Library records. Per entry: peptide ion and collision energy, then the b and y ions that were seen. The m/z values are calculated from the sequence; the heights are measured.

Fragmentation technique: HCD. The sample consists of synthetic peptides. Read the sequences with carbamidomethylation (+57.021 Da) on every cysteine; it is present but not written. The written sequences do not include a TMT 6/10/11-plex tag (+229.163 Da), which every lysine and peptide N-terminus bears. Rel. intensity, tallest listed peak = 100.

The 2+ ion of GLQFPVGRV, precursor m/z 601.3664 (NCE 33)
118.086 2 y1
274.187 3 y2
287.192 16 b1
331.209 6 y3
400.276 29 b2
527.330 33 y5
528.334 63 b3
542.827 81 b8++
674.398 25 y6
675.403 100 b4
772.456 4 b5
802.457 19 y7
871.524 26 b6
915.541 9 y8
928.545 12 b7

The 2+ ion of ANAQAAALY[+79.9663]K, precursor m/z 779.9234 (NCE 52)
301.207 88 b1
376.276 30 y1
415.250 100 b2
486.287 47 b3
614.346 54 b4
619.305 7 y2
685.383 30 b5
732.389 3 y3
756.420 15 b6
803.427 2 y4
827.457 6 b7

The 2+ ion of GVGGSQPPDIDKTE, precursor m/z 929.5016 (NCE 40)
287.192 69 b1
386.260 38 b2
443.282 29 b3
500.303 33 b4
572.308 7 y8++
587.335 70 b5
606.366 100 y3
715.394 94 b6
721.393 21 y4
805.451 4 b12++
812.446 4 b7
834.477 36 y5
949.504 10 y6
1024.526 28 b9
1046.557 26 y7
1143.609 56 y8
1252.637 9 b11

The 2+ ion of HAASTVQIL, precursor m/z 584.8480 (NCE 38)
132.102 25 y1
245.186 25 y2
298.671 19 b4++
349.195 48 b5++
367.229 25 b1
398.729 12 b6++
438.266 44 b2
462.759 16 b7++
509.303 51 b3
519.301 12 b8++
596.335 45 b4
697.383 100 b5
796.451 87 b6
924.510 64 b7

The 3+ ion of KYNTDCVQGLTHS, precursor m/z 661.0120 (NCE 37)
106.050 3 y1
243.109 58 y2
294.218 20 b1++
344.156 16 y3
375.749 4 b2++
432.771 11 b3++
457.241 1 y4
483.295 7 b4++
514.262 3 y5
540.808 92 b5++
587.428 9 b1
620.823 100 b6++
642.321 1 y6
670.358 46 b7++
734.387 53 b8++
741.389 5 y7
750.491 2 b2
762.898 68 b9++
819.440 7 b10++
864.534 3 b3
869.964 4 b11++
965.582 2 b4
1080.609 6 b5
1240.640 5 b6
1339.708 5 b7

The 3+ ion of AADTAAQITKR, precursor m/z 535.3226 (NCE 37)
175.119 73 y1
266.692 8 y2++
372.244 8 b2
373.758 14 y4++
473.306 25 y6++
487.271 38 b3
508.824 85 y7++
559.348 61 y8++
588.319 100 b4
633.424 10 y3
652.380 16 y10++
659.356 81 b5
715.424 60 b10++
730.393 63 b6
746.509 14 y4
858.452 52 b7
874.567 25 y5
945.604 16 y6
1072.584 10 b9

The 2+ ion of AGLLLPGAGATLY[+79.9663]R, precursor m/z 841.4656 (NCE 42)
175.119 30 y1
301.207 23 b1
358.229 56 b2
418.149 6 y2
471.313 100 b3
531.233 4 y3
584.397 87 b4
632.280 4 y4
697.481 43 b5
703.317 3 y5
760.339 6 y6
831.376 5 y7
851.555 2 b7
888.398 8 y8
922.592 2 b8
979.614 2 b9
985.450 31 y9
1050.651 2 b10
1098.534 4 y10
1151.699 1 b11
1211.618 3 y11
1381.724 2 y13

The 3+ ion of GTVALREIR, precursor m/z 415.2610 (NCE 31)
175.119 71 y1
287.177 4 y4++
288.203 11 y2
343.719 7 y5++
379.238 4 y6++
388.239 41 b2
417.246 4 y3
428.772 6 y7++
479.296 3 y8++
487.308 75 b3
535.332 20 b8++
558.345 100 b4
573.347 17 y4
671.429 33 b5
686.431 8 y5
757.468 9 y6

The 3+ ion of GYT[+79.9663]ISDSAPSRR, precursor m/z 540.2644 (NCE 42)
166.114 2 y2++
175.119 58 y1
258.156 48 y4++
287.192 17 b1
293.675 13 y5++
331.220 2 y2
337.191 100 y6++
394.704 4 y7++
418.252 4 y3
438.220 6 y8++
450.255 26 b2
494.762 6 y9++
515.305 25 y4
586.342 3 y5
673.374 9 y6
788.401 2 y7
875.433 3 y8

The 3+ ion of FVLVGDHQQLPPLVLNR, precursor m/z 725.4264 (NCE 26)
175.119 2 y1
377.239 1 b1
402.246 2 y3
404.756 14 y7++
476.307 1 b2
499.287 11 b7++
501.314 2 y4
563.316 34 b8++
589.356 2 y10++
627.346 72 b9++
657.886 9 y11++
683.888 100 b10++
688.460 2 b4
711.451 7 y6
732.414 3 b11++
743.910 1 y13++
745.481 1 b5
808.504 90 y7
837.482 2 b13++
860.508 11 b6
887.017 2 b14++
921.588 15 y8
997.567 7 b7
1000.580 1 b16++
1049.647 13 y9
1177.705 4 y10
1366.768 3 b10

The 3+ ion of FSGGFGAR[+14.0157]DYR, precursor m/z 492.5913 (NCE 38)
175.119 17 y1
312.167 2 y4++
338.182 100 y2
347.685 1 y5++
376.196 1 y6++
377.239 14 b1
453.209 7 y3
464.271 4 b2
478.241 2 y8++
506.752 4 y9++
512.282 7 b8++
521.292 11 b3
550.268 11 y10++
569.796 50 b9++
578.314 47 b4
651.327 5 b10++
725.382 6 b5
782.403 9 b6
853.441 4 b7
898.453 1 y7